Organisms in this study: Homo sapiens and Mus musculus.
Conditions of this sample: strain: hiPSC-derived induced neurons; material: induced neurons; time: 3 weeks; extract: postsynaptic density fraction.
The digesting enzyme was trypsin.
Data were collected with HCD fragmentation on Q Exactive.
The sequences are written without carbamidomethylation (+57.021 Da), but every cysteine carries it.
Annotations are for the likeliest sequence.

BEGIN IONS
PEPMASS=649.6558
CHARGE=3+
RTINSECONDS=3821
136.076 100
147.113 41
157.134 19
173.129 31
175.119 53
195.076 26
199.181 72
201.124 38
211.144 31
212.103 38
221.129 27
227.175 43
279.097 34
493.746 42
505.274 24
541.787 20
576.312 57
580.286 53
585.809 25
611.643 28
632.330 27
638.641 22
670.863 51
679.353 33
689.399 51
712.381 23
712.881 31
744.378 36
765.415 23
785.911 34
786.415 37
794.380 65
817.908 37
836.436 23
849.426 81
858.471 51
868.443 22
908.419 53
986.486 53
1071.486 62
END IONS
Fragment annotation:
175.119 → y1
195.076 → b2-NH3
212.103 → b2
493.746 → y9(2+)
505.274 → y5
576.312 → y6
585.809 → y11(2+)
611.643 → y17(3+)
670.863 → y13(2+)
689.399 → y7
712.381 → y14-CH4SO(2+)
712.881 → y14-CH4SO(2+) iso1
744.378 → y14(2+)
785.911 → y15-CH4SO(2+)
786.415 → y15-CH4SO(2+) iso1
817.908 → y15(2+)
836.436 → y16-CH4SO(2+)
849.426 → y8
868.443 → y16(2+)
986.486 → y9
Suggested sequence: NPTFM(+15.99)GLALHCIASVGSR
Certainty: 99%
PTMs: oxidation on M5 | Molecular formula: C83H135N25O25S2 | Explained intensity: 48% | Backbone bonds with an ion: 12 of 17 | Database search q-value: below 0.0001 | Residues the ladder does not order: G6-L7, A8-L9, S14-S17